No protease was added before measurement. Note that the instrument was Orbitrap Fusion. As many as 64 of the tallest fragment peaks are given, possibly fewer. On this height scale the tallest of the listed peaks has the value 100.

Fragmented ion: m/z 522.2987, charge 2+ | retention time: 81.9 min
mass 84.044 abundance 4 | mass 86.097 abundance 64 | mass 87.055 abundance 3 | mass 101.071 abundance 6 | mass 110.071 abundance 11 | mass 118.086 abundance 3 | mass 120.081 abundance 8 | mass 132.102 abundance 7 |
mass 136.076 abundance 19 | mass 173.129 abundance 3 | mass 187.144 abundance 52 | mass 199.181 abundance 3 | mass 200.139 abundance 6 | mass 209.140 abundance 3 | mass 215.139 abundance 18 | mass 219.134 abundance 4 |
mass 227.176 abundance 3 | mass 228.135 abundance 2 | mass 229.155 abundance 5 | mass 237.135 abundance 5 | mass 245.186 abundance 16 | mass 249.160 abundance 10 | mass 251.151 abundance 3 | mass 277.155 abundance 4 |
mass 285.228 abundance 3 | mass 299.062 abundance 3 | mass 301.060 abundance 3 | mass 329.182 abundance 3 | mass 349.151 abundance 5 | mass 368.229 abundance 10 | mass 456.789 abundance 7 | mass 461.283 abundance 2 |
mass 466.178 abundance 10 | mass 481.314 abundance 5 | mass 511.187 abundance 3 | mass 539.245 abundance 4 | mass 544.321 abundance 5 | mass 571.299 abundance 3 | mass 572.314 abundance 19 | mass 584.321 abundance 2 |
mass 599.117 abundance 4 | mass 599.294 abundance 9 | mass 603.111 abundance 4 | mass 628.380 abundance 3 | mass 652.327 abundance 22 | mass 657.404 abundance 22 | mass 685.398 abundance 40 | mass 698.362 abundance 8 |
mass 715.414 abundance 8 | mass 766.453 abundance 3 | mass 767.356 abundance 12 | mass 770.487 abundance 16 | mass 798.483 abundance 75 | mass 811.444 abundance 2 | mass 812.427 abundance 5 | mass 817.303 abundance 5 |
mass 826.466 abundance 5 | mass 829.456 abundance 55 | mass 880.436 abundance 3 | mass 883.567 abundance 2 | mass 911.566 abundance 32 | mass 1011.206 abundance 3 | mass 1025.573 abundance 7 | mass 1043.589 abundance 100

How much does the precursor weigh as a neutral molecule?
Using (m/z − 1.00728) × 2, the mass is 1042.583 Da.

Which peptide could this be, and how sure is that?
TLNSFIHVL
Probability: 0.90
Lower-ranked matches: TLNFSHVLL [0.10]
Another sequence also explains some of the peaks.

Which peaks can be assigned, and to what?
y1 132.102, y3 368.229, y4 481.314, y5 628.380, y6 715.414, y7 829.456, b2 215.139, b3 329.182, y7-18 811.444, y7-17 812.427, a2 187.144, p 1043.589, internal NSF 349.151, immonium L/I 86.097, immonium N 87.055, immonium H 110.071, immonium F 120.081

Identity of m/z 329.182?
The ion at m/z 329.182 is b3, corresponding to the first 3 residues (TLN), charge 1+.

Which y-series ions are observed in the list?
y1, y3, y4, y5, y6 and y7.

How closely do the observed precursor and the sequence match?
Calculated m/z: 522.2978; error: +1.6 ppm.

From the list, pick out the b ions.
b2 and b3.